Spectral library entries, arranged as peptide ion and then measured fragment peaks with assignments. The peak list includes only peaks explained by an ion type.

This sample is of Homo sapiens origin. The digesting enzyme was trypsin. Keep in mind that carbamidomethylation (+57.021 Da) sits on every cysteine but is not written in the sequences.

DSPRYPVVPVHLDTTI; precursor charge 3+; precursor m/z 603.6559
BEGIN PEAKS
• [175.072,96] a(2)
• [203.067,76] b(2)
• [251.150,76] int HL
• [334.187,174] int PVH
• [366.177,79] int HLD
• [447.271,88] int PVHL
• [562.299,145] int PVHLD
• [619.279,256] b(5)
• [663.346,110] int PVHLDT
• [716.336,120] b(6)
• [787.410,158] a(7)
• [815.403,999] b(7)
• [886.478,179] a(8)
• [895.489,444] y(8)
• [914.473,484] b(8)
• [1082.601,125] a(10)
• [1110.594,461] b(10)
• [1247.652,230] b(11)
• [1360.737,117] b(12)
• [1475.770,260] b(13)
• [1558.808,217] b(14)-H2O
END PEAKS
Est. probability: 0.99